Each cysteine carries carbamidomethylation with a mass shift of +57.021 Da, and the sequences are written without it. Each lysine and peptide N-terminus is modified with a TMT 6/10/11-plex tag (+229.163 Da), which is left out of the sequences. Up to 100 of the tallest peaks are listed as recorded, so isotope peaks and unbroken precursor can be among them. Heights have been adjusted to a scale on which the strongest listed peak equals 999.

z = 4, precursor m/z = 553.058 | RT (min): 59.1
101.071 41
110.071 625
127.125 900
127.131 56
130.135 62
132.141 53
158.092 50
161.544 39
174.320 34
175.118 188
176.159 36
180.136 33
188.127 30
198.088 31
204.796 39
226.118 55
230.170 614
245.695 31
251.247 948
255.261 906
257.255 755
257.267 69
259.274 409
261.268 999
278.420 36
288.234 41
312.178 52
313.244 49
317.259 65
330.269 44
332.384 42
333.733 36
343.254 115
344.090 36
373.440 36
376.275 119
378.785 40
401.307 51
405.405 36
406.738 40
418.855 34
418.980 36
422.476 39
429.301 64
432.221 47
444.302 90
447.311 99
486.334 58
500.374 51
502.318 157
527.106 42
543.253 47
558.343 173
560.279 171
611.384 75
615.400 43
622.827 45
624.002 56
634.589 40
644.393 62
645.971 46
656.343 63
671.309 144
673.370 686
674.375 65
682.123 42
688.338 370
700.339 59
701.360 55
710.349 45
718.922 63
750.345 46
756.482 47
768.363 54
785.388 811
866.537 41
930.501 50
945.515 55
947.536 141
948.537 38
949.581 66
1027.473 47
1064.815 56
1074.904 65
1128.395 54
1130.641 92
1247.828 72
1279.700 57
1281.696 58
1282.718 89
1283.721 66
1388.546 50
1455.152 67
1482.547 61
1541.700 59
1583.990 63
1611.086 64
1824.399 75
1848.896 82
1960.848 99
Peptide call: LTNDLSGKHPQQQER
Chance of being right: 99%
Modified residues: only the fixed ones
Share of listed intensity explained: 42%
Backbone bonds with an ion: 11 of 14
Source protein: Metabotropic glutamate receptor 2/3 (MGAL_10B023815, A0A8B6FUF6)
Position in protein: 921-935
Organism: Mytilus galloprovincialis
Neutral mass: 2208.203 Da
Matched peaks:
y1 175.118
y3 432.221
y4 560.279
y5 688.338
y6 785.388
y8 1279.700
b1 343.254
b2 444.302
b3 558.343
b4 673.370
b7 930.501
b8^2 644.393
y1-17 158.092
y4-17 543.253
y5-17 671.309
y6-17 768.363
b4-17 656.343
int(SGK) 502.318
int(LSGK) 615.400
imm Q 101.071
imm H 110.071
intact tag 230.170
reporter 127.125
reporter 127.131
reporter 130.135
b4+i 674.375

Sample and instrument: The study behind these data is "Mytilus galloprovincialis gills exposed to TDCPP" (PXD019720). The origin of the sample is Mytilus galloprovincialis. Conditions of this sample: run type: fraction series; material: gills; mixed conditions: control, solvent control (acetone) and TDCPP 10 µg/L at 7 and 28 days; extract: high pH reversed-phase peptide fraction; fraction: fraction 7. Protease for the digest: trypsin. Mass spectrometer used: LTQ Orbitrap Elite.